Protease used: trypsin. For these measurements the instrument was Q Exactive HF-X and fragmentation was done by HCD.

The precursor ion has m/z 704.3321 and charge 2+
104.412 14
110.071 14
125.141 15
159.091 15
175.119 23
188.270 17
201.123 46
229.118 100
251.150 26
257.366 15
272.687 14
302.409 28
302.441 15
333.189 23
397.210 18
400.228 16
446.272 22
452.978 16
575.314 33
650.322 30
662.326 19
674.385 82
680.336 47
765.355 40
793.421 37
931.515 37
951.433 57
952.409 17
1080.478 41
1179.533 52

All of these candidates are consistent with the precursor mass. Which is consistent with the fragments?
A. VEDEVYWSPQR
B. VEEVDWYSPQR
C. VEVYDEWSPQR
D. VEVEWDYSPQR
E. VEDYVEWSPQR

Candidate D: VEVEWDYSPQR.

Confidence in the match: very high, 99%
Peak annotations: imm W at 159.091; y1 at 175.119; a2 at 201.123; b2 at 229.118; y3 at 400.228; y5 at 650.322; y6 at 765.355; y7 at 951.433; y8 at 1080.478; y9 at 1179.533